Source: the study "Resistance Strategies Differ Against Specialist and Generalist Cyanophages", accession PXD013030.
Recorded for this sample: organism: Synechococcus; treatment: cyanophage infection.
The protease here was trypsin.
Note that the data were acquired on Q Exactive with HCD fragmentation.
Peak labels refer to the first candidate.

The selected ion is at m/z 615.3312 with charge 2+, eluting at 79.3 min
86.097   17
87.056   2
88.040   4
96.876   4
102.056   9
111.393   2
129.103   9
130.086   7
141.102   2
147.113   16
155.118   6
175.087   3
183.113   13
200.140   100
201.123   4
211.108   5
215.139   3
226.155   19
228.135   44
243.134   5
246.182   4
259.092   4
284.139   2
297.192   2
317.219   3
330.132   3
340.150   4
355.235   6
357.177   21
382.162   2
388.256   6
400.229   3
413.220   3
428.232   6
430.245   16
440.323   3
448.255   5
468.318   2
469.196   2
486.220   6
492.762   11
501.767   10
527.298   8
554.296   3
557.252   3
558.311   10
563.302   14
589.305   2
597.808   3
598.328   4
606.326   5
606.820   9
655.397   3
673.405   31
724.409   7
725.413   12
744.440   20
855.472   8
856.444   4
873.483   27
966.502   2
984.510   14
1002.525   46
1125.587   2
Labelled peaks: y1 +K at 147.113, y2 +V at 246.182, y3 +W[Oxidation] at 448.255, y5 +PK at 673.405, y6 +A at 744.440, y7 +E at 873.483, y8 +E at 1002.525, y8^2 at 501.767, y9^2 +L at 558.311, b2 +NL at 228.135, b3 +E at 357.177, b4 +E at 486.220, b5 +A at 557.252, y1-H2O at 129.103, y1-NH3 at 130.086, y3-H2O at 430.245, y7-H2O at 855.472, y8-H2O at 984.510, y8-H2O^2 at 492.762, b2-NH3 at 211.108, b3-NH3 at 340.150, b4-NH3 at 469.196, a1 at 87.056, a2 at 200.140, parent-H2O^2 at 606.326, parent-NH3^2 at 606.820, int LE-CO at 215.139, int PK at 226.155, int LE at 243.134, int EE at 259.092, int APK at 297.192, int EEA at 330.132, int PKW[Oxidation] at 428.232, int PKW[Oxidation]V at 527.298, Imm-L/I at 86.097, Imm-E at 102.056
Sequences that fit:
- NLEEAPKW[Oxidation]VK 0.90
Mods: oxidation on W8 | Elemental formula: C56H88N14O17 | Calculated monoisotopic mass: 1228.6452 Da | Mass error: +2.2 ppm | Share of listed intensity explained: 80% | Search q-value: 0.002